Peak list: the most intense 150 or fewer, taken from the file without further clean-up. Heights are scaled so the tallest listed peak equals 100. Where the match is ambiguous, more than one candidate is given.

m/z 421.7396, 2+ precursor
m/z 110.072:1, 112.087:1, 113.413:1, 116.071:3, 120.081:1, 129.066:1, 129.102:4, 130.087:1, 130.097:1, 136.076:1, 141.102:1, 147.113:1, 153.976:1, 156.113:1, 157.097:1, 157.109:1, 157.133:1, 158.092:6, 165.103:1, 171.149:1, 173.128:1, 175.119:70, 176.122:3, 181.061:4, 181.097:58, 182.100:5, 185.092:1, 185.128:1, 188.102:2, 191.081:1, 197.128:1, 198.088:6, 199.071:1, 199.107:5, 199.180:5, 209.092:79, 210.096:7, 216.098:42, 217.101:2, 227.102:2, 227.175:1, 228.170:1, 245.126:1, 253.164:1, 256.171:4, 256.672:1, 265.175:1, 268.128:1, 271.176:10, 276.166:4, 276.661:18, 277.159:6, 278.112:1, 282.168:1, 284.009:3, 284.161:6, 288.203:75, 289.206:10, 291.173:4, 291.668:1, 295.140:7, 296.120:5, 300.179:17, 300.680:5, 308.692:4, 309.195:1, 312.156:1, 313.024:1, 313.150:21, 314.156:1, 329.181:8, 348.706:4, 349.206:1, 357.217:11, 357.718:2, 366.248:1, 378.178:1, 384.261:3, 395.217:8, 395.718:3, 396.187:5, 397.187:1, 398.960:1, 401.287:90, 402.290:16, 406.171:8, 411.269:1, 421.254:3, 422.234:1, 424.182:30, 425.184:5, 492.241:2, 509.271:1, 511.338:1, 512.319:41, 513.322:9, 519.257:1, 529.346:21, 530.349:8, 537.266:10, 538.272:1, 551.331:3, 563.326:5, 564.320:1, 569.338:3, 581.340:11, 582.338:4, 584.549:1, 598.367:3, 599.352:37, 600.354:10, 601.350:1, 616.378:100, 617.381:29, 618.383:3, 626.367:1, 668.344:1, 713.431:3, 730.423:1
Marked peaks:
175.119 y1
288.203 y2
401.287 y3
529.346 y4
265.175 y4 2+
616.378 y5
308.692 y5 2+
713.431 y6
357.217 y6 2+
227.102 b2
157.109 y1-H2O
158.092 y1-NH3
271.176 y2-NH3
384.261 y3-NH3
511.338 y4-H2O
512.319 y4-NH3
598.367 y5-H2O
599.352 y5-NH3
300.179 y5-NH3 2+
348.706 y6-NH3 2+
209.092 b2-H2O
296.120 b3-H2O
424.182 b4-H2O
537.266 b5-H2O
199.107 a2
157.097 internal-PS-CO
185.092 internal-PS
188.102 internal-SQ-CO
198.088 internal-SQ-H2O
199.180 internal-LL-CO
216.098 internal-SQ
227.175 internal-LL
295.140 internal-PSQ-H2O
313.150 internal-PSQ
329.181 internal-SQL
112.087 imm R-NH3
176.122 y1 13C
210.096 b2-H2O 13C
217.101 internal-SQ 13C
289.206 y2 13C
300.680 y5-NH3 2+ 13C
309.195 y5 2+ 13C
314.156 internal-PSQ 13C
349.206 y6-NH3 2+ 13C
357.718 y6 2+ 13C
402.290 y3 13C
425.184 b4-H2O 13C
513.322 y4-NH3 13C
530.349 y4 13C
538.272 b5-H2O 13C
600.354 y5-NH3 13C
617.381 y5 13C
618.383 y5 13C2
Best hit: EPSQLLR
Posterior probability: 0.99
PTMs: none
Elemental formula: C36H63N11O12
Calculated monoisotopic mass: 841.4658 Da
Explained intensity: 80%
Backbone bonds with an ion: 6 of 6
Precursor neutral mass: 841.465 Da

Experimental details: The sample analysed here came from Homo sapiens. Proteins were proteolysed with trypsin. The data were collected using HCD fragmentation.